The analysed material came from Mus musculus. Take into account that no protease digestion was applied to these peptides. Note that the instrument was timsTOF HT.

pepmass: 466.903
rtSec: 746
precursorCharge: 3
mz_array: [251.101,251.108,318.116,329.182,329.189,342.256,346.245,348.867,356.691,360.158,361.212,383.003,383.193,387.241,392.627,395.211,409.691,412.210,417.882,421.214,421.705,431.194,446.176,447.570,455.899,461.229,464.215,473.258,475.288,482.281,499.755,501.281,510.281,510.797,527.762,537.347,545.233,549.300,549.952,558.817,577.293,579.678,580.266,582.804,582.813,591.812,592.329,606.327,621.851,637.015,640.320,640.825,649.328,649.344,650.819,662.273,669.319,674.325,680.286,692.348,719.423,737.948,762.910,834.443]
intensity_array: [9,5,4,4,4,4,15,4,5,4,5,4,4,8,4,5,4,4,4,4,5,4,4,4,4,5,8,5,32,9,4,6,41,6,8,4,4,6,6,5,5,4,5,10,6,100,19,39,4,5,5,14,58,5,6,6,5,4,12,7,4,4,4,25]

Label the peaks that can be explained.
346.25,y3+
475.29,y4+
606.33,y5+
834.44,y7+
510.28,y9++
591.81,y10++
649.33,y11++
680.29,b6+
473.26,y8-NH3++
501.28,y9-H2O++
582.80,y10-H2O++
640.32,y11-H2O++
662.27,b6-H2O+
461.23,precursor-NH3+++
329.18,internal EKA
360.16,internal DLM
464.22,internal DYGK

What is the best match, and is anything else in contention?
TDYGKDLMEKAK
Confidence: 99%

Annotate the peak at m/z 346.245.
The m/z 346.245 peak is y3+, meaning the last 3 residues (KAK), charge 1+.

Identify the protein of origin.
Apolipoprotein A-II (Apoa2, P09813), residues 42 to 53.

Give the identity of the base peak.
What appears at m/z 591.812 is y10++, namely the last 10 residues (YGKDLMEKAK), charge 2+.

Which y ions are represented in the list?
y3, y4, y5, y7, y9, y10 and y11.